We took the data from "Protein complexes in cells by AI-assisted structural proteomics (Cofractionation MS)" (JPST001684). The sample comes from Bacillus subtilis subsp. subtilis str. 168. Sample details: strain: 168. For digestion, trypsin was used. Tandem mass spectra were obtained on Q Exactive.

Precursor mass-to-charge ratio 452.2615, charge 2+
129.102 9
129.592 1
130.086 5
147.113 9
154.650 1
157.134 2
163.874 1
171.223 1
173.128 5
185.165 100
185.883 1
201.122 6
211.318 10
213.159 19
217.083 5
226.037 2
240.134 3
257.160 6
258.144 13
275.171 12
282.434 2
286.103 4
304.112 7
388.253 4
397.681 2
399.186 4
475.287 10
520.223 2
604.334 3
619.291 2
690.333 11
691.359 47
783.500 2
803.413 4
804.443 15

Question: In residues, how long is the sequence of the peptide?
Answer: 8 amino acid residues.

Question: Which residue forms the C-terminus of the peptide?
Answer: Lysine, i.e. K.

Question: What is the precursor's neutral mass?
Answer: 902.508 Da, which is the difference m/z − 1.00728 multiplied by 2.

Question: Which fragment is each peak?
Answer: 147.113 is y1 | 275.171 is y2 | 388.253 is y3 | 475.287 is y4 | 604.334 is y5 | 691.359 is y6 | 804.443 is y7 | 213.159 is b2 | 129.102 is y1-H2O | 130.086 is y1-NH3 | 257.160 is y2-H2O | 258.144 is y2-NH3 | 185.165 is a2 | 173.128 is int(LS-CO) | 201.122 is int(LS) | 217.083 is int(SE) | 286.103 is int(SES-H2O) | 304.112 is int(SES)

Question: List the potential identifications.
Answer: VLSESLQK (0.99)

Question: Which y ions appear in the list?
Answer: y1, y2, y3, y4, y5, y6 and y7.

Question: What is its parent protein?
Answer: Uncharacterized protein YfmQ (yfmQ, O06475), residues 131 to 138.

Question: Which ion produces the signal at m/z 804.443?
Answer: The signal at m/z 804.443 corresponds to y7, namely the last 7 residues (LSESLQK), charge 1+.

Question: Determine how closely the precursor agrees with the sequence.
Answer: The calculated m/z equals 452.2609; accordingly, the error equals +1.3 ppm.